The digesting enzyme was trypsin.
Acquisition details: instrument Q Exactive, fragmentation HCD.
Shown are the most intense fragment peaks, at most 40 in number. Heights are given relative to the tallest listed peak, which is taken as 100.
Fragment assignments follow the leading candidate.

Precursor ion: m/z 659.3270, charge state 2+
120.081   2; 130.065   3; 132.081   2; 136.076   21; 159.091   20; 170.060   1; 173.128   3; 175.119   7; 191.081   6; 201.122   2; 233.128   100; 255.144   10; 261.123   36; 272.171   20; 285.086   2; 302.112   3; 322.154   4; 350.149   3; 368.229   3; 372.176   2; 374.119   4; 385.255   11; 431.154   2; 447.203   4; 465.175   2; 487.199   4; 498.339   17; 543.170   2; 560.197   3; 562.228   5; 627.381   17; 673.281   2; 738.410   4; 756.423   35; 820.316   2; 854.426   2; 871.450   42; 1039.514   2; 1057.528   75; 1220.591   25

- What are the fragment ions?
  y1 at 175.119, y2 at 272.171, y3 at 385.255, y4 at 498.339, y5 at 627.381, y6 at 756.423, y7 at 871.450, y8 at 1057.528, y9 at 1220.591, b2 at 261.123, b3 at 447.203, b4 at 562.228, b6 at 820.316, y2-17 at 255.144, y3-17 at 368.229, y6-18 at 738.410, y7-17 at 854.426, y8-18 at 1039.514, a2 at 233.128, internal WD at 302.112, internal YW-28 at 322.154, internal YW at 350.149, internal EEI at 372.176, internal DEE at 374.119, internal WDE at 431.154, internal YWD at 465.175, internal DEEI at 487.199, internal WDEE at 560.197, imm. Y at 136.076, imm. W at 159.091

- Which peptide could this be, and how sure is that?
  PYWDEEILPR, probability 99%

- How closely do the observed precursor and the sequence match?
  With a calculated m/z of 659.3273, the error comes to -0.5 ppm.

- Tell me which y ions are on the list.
  y1, y2, y3, y4, y5, y6, y7, y8 and y9.